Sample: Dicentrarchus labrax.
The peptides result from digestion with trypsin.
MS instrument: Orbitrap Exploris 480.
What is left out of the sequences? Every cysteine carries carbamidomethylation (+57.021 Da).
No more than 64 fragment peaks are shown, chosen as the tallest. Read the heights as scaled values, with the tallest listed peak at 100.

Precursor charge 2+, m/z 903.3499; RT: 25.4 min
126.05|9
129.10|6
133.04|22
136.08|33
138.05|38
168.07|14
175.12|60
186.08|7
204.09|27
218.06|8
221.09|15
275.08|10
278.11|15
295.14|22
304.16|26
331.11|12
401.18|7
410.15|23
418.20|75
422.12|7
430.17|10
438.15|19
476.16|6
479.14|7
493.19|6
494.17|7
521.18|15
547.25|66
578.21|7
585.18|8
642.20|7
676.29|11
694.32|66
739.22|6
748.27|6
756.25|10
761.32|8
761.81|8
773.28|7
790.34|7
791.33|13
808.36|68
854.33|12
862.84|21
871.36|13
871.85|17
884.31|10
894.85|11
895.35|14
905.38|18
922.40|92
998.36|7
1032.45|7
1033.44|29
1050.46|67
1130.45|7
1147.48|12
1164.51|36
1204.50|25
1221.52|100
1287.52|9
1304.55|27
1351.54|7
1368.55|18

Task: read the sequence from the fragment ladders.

Precursor neutral mass is 1804.685 Da (m/z 903.3499, charge state 2+).

y ions, from the C-terminus, starting at water plus a proton (19.018):
y1 175.12: +156.10 = R
y2 304.16: +129.04 = E
y3 418.20: +114.04 = N
y4 547.25: +129.05 = E
y5 694.32: +147.07 = F
y6 808.36: +114.04 = N
y7 922.40: +114.04 = N
y8 1050.46: +128.06 = Q
y9 1164.51: +114.05 = N
y10 1221.52: +57.01 = G
y11 1368.55: +147.03 = M(+15.99)
From the last y ion to the whole peptide (MH+): 437.14 = a gap (residues unknown)

b ladder (N-terminus first), start = proton (1.007):
b2 221.09: +220.08 = a gap that may be G + Y (this step gives no order)
b3 278.11: +57.02 = G
b4 438.15: +160.04 = C(+57.02)
b5 585.18: +147.03 = M(+15.99)
b6 642.20: +57.02 = G
b8 884.31: +242.11 = a gap that may be E + L/I, or N + Q (this step gives no order)

These singly charged ions give only part of the sequence: [220.08 Da]GCM[Oxidation]GNQNNFENER.

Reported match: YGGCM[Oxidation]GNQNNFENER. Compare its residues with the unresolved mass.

220.08: YG, 220.085 by calculation
Calculated mass 1804.689 Da; observed 1804.685 Da.

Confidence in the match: confident, 98%
Interpreted peaks: y1 175.12; y2 304.16; y3 418.20; y4 547.25; y5 694.32; y6 808.36; y7 922.40; y8 1050.46; y9 1164.51; y10 1221.52; y11 1368.55; b2 221.09; b3 278.11; b4 438.15; b5 585.18; b6 642.20; b8 884.31; y3-NH3 401.18; y6-H2O 790.34; y6-NH3 791.33; y7-NH3 905.38; y8-H2O 1032.45; y8-NH3 1033.44; y9-NH3 1147.48; y10-NH3 1204.50; y11-NH3 1351.54; b5-CH4SO 521.18; b6-CH4SO 578.21; b7-NH3 739.22; a4 410.15; p-CH4SO^2 871.36; internal-GC 218.06; internal-GGC 275.08; internal-GGCM[Oxidation] 422.12; internal-CM[Oxidation]GN 479.14; C(cam) immonium 133.04; Y immonium 136.08